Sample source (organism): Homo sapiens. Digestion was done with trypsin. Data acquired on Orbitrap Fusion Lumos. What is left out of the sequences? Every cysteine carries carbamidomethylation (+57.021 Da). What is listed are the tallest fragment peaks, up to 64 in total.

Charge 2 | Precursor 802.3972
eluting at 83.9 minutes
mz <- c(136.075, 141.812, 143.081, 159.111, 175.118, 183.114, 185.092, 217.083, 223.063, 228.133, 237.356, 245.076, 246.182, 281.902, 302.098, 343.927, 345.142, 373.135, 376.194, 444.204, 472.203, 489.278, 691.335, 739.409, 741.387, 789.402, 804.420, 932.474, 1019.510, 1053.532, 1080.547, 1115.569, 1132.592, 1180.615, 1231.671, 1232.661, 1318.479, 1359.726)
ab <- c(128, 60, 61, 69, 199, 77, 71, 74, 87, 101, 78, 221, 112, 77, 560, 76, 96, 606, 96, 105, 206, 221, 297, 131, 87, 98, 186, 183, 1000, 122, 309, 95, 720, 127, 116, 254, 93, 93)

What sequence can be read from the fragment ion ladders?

A precursor at m/z 802.3972 with charge 2+ means a neutral mass of 1602.780 Da.

The y series goes from the C-terminus, and its starting value is water plus a proton (19.018):
y1 175.118: +156.100 = R
y3 376.194: +201.076 = a gap consistent with N + S
y4 489.278: +113.084 = L/I
y6 691.335: +202.057 = a gap consistent with D + S
y7 804.420: +113.085 = L/I
y8 932.474: +128.054 = Q
y9 1019.510: +87.036 = S
y10 1132.592: +113.082 = L/I
y11 1231.671: +99.079 = V
y? 1359.726: +128.055 = a gap consistent with Q, or A + G
Last y ion to MH+: 244.06 = a gap consistent with D + E

b series (read from the N-terminus; start 1.007, a proton):
b2 245.076: +244.069 = a gap consistent with D + E, or M(+15.99) + P
b3 302.098: +57.022 = G
b4 373.135: +71.037 = A
b5 472.203: +99.068 = V

So far the sequence reads [244.069 Da]GAVLSQL[202.057 Da]L[201.076 Da]R, with masses in place of the unread parts. Any L could be I.

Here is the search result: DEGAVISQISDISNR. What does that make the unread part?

Gap 244.069 -> DE (244.070)
Gap 202.057 -> SD (202.059)
Gap 201.076 -> SN (201.075)
The peptide's calculated mass is 1602.785 Da.

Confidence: 99%
Peak identities:
  175.118 y1
  376.194 y3
  489.278 y4
  691.335 y6
  804.420 y7
  932.474 y8
  1019.510 y9
  1132.592 y10
  1231.671 y11
  1359.726 y13
  245.076 b2
  302.098 b3
  373.135 b4
  472.203 b5
  1115.569 y10-NH3
  217.083 a2
  345.142 a4
  444.204 a5
  228.133 int. GAV